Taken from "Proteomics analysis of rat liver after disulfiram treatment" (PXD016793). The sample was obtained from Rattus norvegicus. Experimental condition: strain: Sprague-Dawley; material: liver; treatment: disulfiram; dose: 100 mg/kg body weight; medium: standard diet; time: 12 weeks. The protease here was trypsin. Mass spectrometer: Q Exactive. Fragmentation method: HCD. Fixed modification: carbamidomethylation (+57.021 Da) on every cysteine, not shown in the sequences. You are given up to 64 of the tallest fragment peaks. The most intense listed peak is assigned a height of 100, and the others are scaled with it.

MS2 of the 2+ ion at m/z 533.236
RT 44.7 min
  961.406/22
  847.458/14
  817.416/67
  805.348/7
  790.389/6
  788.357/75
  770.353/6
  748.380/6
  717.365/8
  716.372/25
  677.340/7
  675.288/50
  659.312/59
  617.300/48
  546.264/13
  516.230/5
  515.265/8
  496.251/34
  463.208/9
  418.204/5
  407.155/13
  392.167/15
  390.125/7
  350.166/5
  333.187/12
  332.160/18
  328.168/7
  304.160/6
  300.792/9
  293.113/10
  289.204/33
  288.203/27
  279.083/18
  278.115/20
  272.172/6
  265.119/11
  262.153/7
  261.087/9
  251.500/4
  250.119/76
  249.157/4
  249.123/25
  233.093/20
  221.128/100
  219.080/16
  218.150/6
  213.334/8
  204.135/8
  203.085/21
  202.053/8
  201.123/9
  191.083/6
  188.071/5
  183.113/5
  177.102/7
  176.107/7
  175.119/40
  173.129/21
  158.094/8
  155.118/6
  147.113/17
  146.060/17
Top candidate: NYEYYASR, 0.99
Modifications: none | Backbone bonds with an ion: 6 of 7 | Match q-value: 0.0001
Peak assignments: 158.09 y1-NH3, 175.12 y1, 250.12 a2, 261.09 b2-NH3, 262.15 y2, 278.12 b2, 333.19 y3, 390.13 b3-NH3, 407.16 b3, 496.25 y4, 659.31 y5, 770.35 y6-H2O, 788.36 y6